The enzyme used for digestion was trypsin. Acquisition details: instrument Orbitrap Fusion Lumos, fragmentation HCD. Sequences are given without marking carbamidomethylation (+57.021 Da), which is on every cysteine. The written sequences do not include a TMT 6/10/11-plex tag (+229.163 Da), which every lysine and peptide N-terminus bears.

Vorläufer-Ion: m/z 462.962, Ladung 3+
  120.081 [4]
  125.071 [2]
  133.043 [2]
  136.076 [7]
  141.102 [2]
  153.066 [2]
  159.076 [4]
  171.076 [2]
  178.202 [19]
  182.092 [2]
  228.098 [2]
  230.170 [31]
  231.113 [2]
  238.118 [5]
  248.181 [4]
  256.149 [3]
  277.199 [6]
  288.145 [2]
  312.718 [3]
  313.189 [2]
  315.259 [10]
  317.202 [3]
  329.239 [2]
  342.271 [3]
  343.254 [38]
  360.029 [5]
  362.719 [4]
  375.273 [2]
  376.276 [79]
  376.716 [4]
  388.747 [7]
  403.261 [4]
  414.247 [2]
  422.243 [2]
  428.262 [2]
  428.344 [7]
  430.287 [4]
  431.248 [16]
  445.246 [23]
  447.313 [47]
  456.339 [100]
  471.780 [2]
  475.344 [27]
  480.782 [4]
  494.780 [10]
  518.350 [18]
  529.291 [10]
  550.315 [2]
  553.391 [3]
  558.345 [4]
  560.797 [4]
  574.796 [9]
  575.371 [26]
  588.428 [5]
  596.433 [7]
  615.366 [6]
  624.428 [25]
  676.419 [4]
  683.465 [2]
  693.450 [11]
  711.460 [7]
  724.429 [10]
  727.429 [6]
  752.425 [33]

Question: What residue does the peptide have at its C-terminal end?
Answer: K = lysine.

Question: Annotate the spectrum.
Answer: y1 +K = 376.276, y2 +A = 447.313, y3 +A = 518.350, y4 +G = 575.371, y5 +T = 676.419, b1 +I = 343.254, b2 +I = 456.339, b3 +P = 553.391, b4 +A = 624.428, b5 +S = 711.460, y2-NH3 = 430.287, y4-NH3 = 558.345, b5-H2O = 693.450, a1 = 315.259, a2 = 428.344, a4 = 596.433, a5 = 683.465, AS internal = 159.076, tag ion = 230.170

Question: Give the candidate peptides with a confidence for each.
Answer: IIPASTGAAK - very high

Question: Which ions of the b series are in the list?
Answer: b1, b2, b3, b4 and b5.